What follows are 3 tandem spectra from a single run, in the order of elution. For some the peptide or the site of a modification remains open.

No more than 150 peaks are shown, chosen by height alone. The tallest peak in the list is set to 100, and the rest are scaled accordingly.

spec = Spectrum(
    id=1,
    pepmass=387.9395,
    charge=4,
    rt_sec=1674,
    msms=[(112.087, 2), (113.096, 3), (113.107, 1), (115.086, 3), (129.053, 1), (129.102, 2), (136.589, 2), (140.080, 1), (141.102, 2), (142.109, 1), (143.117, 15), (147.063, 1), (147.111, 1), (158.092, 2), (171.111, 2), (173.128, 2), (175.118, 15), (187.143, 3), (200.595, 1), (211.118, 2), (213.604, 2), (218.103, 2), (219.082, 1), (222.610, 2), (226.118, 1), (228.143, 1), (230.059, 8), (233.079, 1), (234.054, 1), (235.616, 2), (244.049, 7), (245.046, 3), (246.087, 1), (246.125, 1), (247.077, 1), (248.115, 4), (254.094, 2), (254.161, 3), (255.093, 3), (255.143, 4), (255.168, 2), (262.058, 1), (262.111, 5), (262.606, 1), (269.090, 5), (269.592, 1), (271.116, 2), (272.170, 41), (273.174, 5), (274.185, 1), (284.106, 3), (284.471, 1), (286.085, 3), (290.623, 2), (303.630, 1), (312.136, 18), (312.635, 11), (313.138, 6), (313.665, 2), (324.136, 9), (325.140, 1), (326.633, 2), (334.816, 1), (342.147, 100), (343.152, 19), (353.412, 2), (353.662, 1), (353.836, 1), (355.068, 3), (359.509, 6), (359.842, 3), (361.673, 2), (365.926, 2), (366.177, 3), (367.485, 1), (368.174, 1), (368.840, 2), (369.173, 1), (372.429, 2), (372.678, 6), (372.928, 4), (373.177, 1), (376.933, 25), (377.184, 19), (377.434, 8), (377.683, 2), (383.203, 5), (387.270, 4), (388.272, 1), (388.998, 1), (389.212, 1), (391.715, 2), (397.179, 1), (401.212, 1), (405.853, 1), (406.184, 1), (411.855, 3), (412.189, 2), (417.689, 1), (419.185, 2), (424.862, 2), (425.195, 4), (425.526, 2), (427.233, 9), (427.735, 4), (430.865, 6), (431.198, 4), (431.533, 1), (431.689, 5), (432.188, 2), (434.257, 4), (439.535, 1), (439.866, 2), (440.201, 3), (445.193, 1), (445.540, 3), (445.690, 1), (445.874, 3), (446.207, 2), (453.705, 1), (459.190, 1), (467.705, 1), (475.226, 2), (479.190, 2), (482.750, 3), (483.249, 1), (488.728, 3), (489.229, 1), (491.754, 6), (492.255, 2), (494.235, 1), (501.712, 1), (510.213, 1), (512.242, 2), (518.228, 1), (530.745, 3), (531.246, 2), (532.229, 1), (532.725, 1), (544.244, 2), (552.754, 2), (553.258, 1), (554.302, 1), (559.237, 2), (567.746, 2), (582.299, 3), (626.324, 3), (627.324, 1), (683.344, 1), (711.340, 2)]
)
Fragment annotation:
175.118: y1
272.170: y2
136.589: y2++
401.212: y3
626.324: y5
313.665: y5++
391.715: y6++
427.233: y7++
567.746: y9++
411.855: y10+++
445.540: y11+++
158.092: y1-NH3
254.161: y2-H2O
255.143: y2-NH3
383.203: y3-H2O
512.242: y4-NH3
559.237: y9-NH3++
453.705: b8-NH3++
187.143: a2
112.087: immonium R-NH3
273.174: y2 isotope
412.189: y10+++ isotope
427.735: y7++ isotope
445.874: y11+++ isotope
446.207: y11+++ 2nd isotope
627.324: y5 isotope
Candidate: TLTVNEARPQEPR and a calcium ion in place of two protons (+37.947 Da), position not fixed by the fragments, probable

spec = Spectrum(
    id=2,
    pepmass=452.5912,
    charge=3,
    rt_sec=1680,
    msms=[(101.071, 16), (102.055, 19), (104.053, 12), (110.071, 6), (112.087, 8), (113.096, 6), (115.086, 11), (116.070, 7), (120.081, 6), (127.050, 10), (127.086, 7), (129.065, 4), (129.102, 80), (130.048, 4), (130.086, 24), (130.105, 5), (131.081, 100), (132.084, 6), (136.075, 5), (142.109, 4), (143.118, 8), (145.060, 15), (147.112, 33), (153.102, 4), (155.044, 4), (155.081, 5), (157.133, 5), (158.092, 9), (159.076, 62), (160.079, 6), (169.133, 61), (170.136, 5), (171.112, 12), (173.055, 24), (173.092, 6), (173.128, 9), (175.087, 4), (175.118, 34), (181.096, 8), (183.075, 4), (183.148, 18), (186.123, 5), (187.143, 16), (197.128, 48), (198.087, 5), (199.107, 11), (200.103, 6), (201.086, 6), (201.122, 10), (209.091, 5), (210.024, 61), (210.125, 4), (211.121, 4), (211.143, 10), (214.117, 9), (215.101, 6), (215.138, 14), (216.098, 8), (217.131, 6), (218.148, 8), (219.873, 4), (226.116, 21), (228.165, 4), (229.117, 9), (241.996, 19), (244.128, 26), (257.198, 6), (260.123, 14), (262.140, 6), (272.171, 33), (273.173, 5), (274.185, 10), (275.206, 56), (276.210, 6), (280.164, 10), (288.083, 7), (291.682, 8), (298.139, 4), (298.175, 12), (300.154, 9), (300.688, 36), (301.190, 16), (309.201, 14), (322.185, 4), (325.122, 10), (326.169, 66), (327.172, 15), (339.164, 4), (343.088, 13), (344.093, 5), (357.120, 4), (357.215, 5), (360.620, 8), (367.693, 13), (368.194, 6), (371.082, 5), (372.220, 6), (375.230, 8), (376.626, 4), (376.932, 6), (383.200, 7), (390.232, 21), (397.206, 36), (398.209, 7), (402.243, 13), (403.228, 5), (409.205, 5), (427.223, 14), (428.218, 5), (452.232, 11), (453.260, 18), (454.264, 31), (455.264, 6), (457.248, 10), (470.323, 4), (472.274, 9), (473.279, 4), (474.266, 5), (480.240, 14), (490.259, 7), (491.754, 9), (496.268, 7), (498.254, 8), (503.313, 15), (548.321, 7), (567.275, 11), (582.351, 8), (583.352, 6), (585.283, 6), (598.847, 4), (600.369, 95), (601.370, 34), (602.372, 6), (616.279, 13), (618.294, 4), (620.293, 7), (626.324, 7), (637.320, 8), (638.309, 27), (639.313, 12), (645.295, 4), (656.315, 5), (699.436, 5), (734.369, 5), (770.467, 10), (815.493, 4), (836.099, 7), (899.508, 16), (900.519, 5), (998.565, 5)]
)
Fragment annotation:
147.112: y1
275.206: y2
390.232: y3
503.313: y4
600.369: y5
300.688: y5++
699.436: y6
770.467: y7
899.508: y8
548.321: y10++
598.847: y11++
159.076: b2
260.123: b3
585.283: b6
656.315: b7
129.102: y1-H2O
130.086: y1-NH3
257.198: y2-H2O
372.220: y3-H2O
582.351: y5-H2O
291.682: y5-H2O++
339.164: b4-H2O
567.275: b6-H2O
638.309: b7-H2O
131.081: a2
280.164: int. TPV-H2O
298.175: int. TPV
300.154: int. VEA
326.169: int. PVE
397.206: int. PVEA
454.264: int. PLDK
102.055: immonium E
130.105: y1-H2O isotope
132.084: a2 isotope
160.079: b2 isotope
276.210: y2 isotope
301.190: y5++ isotope
327.172: int. PVE isotope
398.209: int. PVEA isotope
455.264: int. PLDK isotope
583.352: y5-H2O isotope
601.370: y5 isotope
602.372: y5 2nd isotope
639.313: b7-H2O isotope
900.519: y8 isotope
Candidate: SATPVEAVPLDKK selected as M+1, confident

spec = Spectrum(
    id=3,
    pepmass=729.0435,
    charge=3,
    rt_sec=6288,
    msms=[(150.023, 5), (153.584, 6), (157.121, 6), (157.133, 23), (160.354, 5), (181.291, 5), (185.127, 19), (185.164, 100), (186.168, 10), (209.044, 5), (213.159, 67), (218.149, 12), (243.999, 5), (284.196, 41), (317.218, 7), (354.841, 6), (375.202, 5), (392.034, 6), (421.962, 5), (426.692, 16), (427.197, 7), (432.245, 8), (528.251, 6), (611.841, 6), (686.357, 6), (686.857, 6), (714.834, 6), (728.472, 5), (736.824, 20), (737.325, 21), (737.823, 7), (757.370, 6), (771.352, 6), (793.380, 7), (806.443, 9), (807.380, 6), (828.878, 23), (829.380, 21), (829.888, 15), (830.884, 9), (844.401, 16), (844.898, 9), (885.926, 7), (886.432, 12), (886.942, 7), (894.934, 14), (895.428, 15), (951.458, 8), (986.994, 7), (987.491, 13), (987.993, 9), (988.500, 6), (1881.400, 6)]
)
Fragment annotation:
218.149: y2
317.218: y3
432.245: y4
806.443: y7
844.401: y16++
894.934: y17++
951.458: y18++
986.994: y19++
213.159: b2
284.196: b3
807.380: y15-NH3++
885.926: y17-H2O++
185.164: a2
157.133: int. IA-CO
185.127: int. IA
375.202: int. LNF
186.168: a2 isotope
844.898: y16++ isotope
886.432: y17-H2O++ isotope
987.491: y19++ isotope
987.993: y19++ 2nd isotope
988.500: y19++ 3rd isotope
Candidate: VIAITGGSDMIGILNFLDVAK + a calcium ion in place of two protons (+37.947 Da) (site open), possible

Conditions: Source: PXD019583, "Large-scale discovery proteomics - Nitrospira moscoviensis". Biological source: Nitrospira moscoviensis. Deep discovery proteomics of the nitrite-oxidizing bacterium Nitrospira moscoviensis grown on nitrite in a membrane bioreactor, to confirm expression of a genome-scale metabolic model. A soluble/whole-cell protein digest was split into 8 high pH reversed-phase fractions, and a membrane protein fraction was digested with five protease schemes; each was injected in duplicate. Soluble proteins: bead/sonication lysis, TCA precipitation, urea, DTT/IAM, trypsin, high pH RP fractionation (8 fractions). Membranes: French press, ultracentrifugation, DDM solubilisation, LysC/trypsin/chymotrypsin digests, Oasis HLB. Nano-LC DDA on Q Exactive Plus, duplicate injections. Recorded for this sample: run type: fraction series; strain: M-1; genome: NZ_CP011801.1; material: cells; medium: NOB mineral salts medium with nitrite; setting: membrane bioreactor, steady state; extract: soluble protein fraction, high pH reversed-phase fractionated; fraction: high pH fraction 2. The digest was prepared with trypsin.